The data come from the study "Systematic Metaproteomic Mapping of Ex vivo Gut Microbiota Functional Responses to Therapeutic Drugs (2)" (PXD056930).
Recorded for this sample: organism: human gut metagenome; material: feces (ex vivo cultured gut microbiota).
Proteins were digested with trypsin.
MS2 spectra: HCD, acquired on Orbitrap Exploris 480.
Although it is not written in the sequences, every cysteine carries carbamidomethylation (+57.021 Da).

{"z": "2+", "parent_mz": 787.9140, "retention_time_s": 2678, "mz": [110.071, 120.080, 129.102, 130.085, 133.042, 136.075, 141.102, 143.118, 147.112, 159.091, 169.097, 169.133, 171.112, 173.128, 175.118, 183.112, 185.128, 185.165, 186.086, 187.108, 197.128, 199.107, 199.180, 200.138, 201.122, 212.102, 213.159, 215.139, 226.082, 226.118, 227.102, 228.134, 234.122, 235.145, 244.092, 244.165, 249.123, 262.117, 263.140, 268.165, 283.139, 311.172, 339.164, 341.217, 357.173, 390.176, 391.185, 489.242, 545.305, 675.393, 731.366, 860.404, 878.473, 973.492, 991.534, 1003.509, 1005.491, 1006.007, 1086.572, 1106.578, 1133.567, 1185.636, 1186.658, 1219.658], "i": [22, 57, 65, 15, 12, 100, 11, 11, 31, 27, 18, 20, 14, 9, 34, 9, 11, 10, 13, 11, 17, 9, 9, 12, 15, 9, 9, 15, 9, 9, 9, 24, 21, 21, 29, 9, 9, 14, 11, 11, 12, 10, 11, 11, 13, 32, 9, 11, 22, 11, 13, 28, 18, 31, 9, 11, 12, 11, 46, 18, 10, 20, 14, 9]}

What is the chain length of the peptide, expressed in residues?
A total of 14 residues.

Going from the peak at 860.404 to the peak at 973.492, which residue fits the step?
The gap equals 113.088 and corresponds to leucine or isoleucine (L/I), which has a residue mass of 113.084.

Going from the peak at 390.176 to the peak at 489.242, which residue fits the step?
The interval measures 99.066 and matches valine (V), residue mass 99.068.

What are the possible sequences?
  NFQVLIEADGLAER (0.99)

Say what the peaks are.
175.118 y1, 545.305 y5, 731.366 y7, 860.404 y8, 973.492 y9, 1086.572 y10, 1185.636 y11, 262.117 b2, 390.176 b3, 489.242 b4, 234.122 a2, 244.092 ADG internal, 341.217 QVL internal, 357.173 ADGL internal, 120.080 immonium F

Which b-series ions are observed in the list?
b2, b3 and b4.